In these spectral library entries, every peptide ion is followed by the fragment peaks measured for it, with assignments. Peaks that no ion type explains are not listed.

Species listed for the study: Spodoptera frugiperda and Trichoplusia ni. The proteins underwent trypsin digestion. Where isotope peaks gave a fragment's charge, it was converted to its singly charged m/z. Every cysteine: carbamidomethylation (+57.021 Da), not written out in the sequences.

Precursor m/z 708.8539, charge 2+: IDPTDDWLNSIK
129.102 = 100 = y1-H2O+
130.086 = 55 = y1-NH3+
147.113 = 97 = y1+
159.091 = 36 = immonium W
201.124 = 59 = a2+
229.118 = 40 = b2+
461.273 = 41 = y4+
574.359 = 25 = y5+
760.436 = 41 = y6+
875.466 = 28 = y7+
990.489 = 50 = y8+
1091.537 = 100 = y9+
1188.589 = 97 = y10+
Assignment confidence: high, 99%

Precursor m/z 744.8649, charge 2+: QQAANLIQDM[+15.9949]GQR
175.119 = 35 = y1+
239.114 = 44 = b2-H2O+
240.098 = 69 = b2-NH3+
257.124 = 45 = b2+
310.150 = 19 = b3-H2O+
311.134 = 100 = b3-NH3+
382.172 = 29 = b4-NH3+
443.236 = 45 = y4-CH4SO+
496.215 = 19 = b5-NH3+
507.234 = 25 = y4+
558.263 = 19 = y5-CH4SO+
609.299 = 43 = b6-NH3+
622.258 = 16 = y5+
686.321 = 49 = y6-CH4SO+
750.319 = 45 = y6+
799.405 = 54 = y7-CH4SO+
863.402 = 40 = y7+
912.491 = 29 = y8-CH4SO+
976.488 = 15 = y8+
1026.532 = 39 = y9-CH4SO+
1090.530 = 19 = y9+
1097.568 = 30 = y10-CH4SO+
1168.607 = 60 = y11-CH4SO+
1232.605 = 19 = y11+
Assignment confidence: high, 99%

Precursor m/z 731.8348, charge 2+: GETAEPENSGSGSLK
129.102 = 4 = y1-H2O+
130.086 = 3 = y1-NH3+
145.097 = 12 = TA-CO internal
147.113 = 5 = y1+
155.082 = 5 = TA-H2O internal
159.076 = 9 = a2+
169.061 = 2 = b2-H2O+
173.092 = 24 = TA internal
187.071 = 27 = b2+
199.108 = 4 = EP-CO internal
201.087 = 8 = AE internal
209.092 = 2 = EP-H2O internal
227.103 = 7 = EP internal
244.093 = 3 = EN internal
270.108 = 31 = b3-H2O+
284.124 = 6 = ETA-H2O internal
288.119 = 22 = b3+
302.135 = 9 = ETA internal
341.145 = 27 = b4-H2O+
359.156 = 8 = b4+
404.251 = 6 = y4+
470.188 = 7 = b5-H2O+
491.283 = 6 = y5+
548.304 = 11 = y6+
635.336 = 11 = y7+
749.379 = 16 = y8+
860.405 = 3 = y9-H2O+
878.420 = 8 = y9+
957.463 = 6 = y10-H2O+
958.454 = 9 = y10-NH3+
975.474 = 100 = y10+
1086.506 = 9 = y11-H2O+
1104.516 = 9 = y11+
1175.555 = 5 = y12+
Assignment confidence: high, 99%

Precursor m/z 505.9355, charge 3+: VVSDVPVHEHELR
110.072 = 25 = immonium H
158.093 = 4 = y1-NH3+
159.113 = 13 = VS-CO internal
169.134 = 16 = VP-CO internal
171.149 = 82 = a2+
175.071 = 4 = SD-CO internal
175.119 = 25 = y1+
185.056 = 2 = SD-H2O internal
187.108 = 8 = VS internal
197.129 = 9 = VP internal
199.144 = 18 = b2+
203.066 = 12 = SD internal
267.110 = 7 = HE internal
284.123 = 5 = VSD-H2O internal
288.203 = 22 = y2+
302.133 = 14 = VSD internal
334.187 = 5 = PVH internal
399.187 = 4 = SDVP internal
417.247 = 3 = y3+
463.230 = 3 = PVHE internal
537.281 = 2 = y4-NH3+
554.306 = 19 = y4+
683.346 = 22 = y5+
729.330 = 5 = PVHEHE internal
820.406 = 79 = y6+
919.473 = 21 = y7+
998.515 = 5 = y8-H2O+
1016.527 = 100 = y8+
1115.597 = 13 = y9+
1317.655 = 6 = y11+
Assignment confidence: high, 99%

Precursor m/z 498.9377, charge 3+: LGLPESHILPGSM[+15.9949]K
110.072 = 47 = immonium H
129.102 = 63 = y1-H2O+
130.086 = 27 = y1-NH3+
143.118 = 45 = a2+
147.113 = 42 = y1+
171.113 = 53 = b2+
230.150 = 11 = y2-CH4SO+
268.131 = 13 = y5++
294.147 = 12 = y2+
314.134 = 20 = PES internal
338.182 = 26 = SHI internal
389.149 = 10 = PGSM[+15.9949] internal
451.194 = 45 = PESH internal
471.257 = 100 = y5-CH4SO+
517.240 = 15 = y5-H2O+
535.254 = 88 = y5+
564.279 = 62 = PESHI internal
584.340 = 39 = y6-CH4SO+
648.339 = 26 = y6+
677.361 = 54 = PESHIL internal
697.426 = 21 = y7-CH4SO+
734.384 = 16 = b7+
761.424 = 12 = y7+
834.482 = 9 = y8-CH4SO+
847.466 = 11 = b8+
898.482 = 19 = y8+
921.515 = 37 = y9-CH4SO+
985.514 = 30 = y9+
1147.611 = 93 = y11-CH4SO+
1211.607 = 63 = y11+
Assignment confidence: high, 99%